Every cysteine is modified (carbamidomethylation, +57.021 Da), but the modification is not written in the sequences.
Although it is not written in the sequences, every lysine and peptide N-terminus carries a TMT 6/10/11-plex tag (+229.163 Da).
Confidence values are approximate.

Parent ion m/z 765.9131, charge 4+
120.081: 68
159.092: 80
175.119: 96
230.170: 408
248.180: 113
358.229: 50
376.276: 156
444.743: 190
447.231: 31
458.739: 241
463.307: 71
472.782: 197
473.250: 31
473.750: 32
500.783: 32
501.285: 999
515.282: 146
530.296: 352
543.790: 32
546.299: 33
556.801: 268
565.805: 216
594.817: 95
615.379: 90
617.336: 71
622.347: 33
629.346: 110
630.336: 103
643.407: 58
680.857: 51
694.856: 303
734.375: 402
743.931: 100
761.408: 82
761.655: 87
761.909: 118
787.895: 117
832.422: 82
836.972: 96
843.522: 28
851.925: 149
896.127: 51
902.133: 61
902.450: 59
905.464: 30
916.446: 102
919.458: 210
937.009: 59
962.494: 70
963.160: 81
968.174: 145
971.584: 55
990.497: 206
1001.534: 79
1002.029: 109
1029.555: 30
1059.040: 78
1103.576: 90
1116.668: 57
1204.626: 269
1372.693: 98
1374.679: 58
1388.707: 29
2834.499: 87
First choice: QNKDDEAEWQELQQSIQRK (confident)
Modified residues: only the fixed ones | Elemental formula: C123[13C]12H217N34[15N]3O43 | Monoisotopic mass: 3059.6245 Da | Mass error: -0.4 ppm | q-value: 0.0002 | Species: Homo sapiens | Precursor neutral mass: 3059.623 Da
Annotated peaks: 230.170 tag ion | 530.296 b5(2+) | 694.856 b8(2+) | 472.782 b4(2+) | 376.276 y1 | 851.925 b10(2+) | 761.909 precursor-17(4+) iso1 | 787.895 b9(2+) | 1002.029 y14(2+) iso1 | 630.336 b7(2+) | 916.446 b11(2+) | 743.931 y10(2+) | 836.972 y11(2+) | 594.817 b6(2+) | 615.379 y8(2+) | 761.655 precursor-17(4+) | 761.408 precursor-18(4+) | 159.092 immonium W | 1001.534 y14(2+) | 1059.040 y15(2+) | 937.009 y13(2+) | 643.407 y3-17 | 1116.668 y7 | 971.584 y6-17 | 358.229 b1 | 1388.707 b8 | 843.522 y5-17

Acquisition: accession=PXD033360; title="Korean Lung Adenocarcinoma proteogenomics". Biological source: Homo sapiens. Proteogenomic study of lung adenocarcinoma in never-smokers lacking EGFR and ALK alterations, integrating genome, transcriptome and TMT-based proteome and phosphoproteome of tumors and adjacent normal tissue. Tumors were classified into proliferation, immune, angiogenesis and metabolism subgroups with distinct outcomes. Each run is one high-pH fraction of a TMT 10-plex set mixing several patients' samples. Conditions of this sample: material: lung tissue; clinical group: never-smoker lung adenocarcinoma without EGFR or ALK alteration; extract: tryptic peptides, high-pH reversed-phase fraction, global proteome; fraction: 9. The protein sample was treated with trypsin for digestion. Fragmentation was carried out by HCD, with Q Exactive as the instrument.